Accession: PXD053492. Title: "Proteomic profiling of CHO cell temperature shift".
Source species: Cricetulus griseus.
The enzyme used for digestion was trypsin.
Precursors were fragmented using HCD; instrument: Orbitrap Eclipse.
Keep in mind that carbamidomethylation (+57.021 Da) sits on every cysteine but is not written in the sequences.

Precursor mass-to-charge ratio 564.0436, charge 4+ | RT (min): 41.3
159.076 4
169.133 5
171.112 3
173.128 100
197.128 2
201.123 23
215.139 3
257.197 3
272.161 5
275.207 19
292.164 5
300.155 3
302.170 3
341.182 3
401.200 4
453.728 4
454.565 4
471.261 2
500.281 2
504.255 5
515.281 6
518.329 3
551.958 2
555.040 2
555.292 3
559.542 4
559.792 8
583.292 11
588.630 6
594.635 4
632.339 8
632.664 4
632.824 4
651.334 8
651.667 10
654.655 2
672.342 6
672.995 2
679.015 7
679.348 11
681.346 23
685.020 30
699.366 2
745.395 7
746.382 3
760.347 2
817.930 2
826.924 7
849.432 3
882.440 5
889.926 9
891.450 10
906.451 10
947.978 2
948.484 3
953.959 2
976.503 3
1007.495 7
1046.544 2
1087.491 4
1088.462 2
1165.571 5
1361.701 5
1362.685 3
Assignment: SLTGIEYKPVSATGSEDKDKK (prob. 99%)
Elemental formula: C97H161N25O36; Calculated monoisotopic mass: 2252.1536 Da; Error: -3.7 ppm; Explained intensity: 84%; Cleavages seen: 15 of 20; Neutral mass: 2252.145 Da
Interpreted peaks: 173.13: a2, 685.02: y19+++, 201.12: b2, 681.35: y13++, 275.21: y2, 583.29: y11++, 891.45: y16++, 651.67: y18+++ M+1, 906.45: y8, 651.33: y18+++, 632.34: y17+++, 559.79: precursor-NH3++++, 745.40: y14++, 1007.50: y9, 826.92: y15++, 672.34: y13-H2O++, 292.16: internal YK, 1361.70: y13, 169.13: internal PV-CO, 1165.57: y11, 882.44: y16-H2O++, 504.26: y9++, 272.16: internal LTG, 632.82: y12++, 159.08: internal TG, 594.64: y16+++, 453.73: y8++, 559.54: precursor-H2O++++, 454.57: y13+++, 401.20: internal TGIE, 746.38: b15++, 849.43: y7, 171.11: internal GI, 948.48: y17++ M+1, 302.17: b3, 976.50: y18++, 257.20: y2-H2O, 300.16: internal GIE, 518.33: y4, 341.18: b4-H2O, 215.14: internal LT, 947.98: y17++, 817.93: y15-H2O++, 197.13: internal PV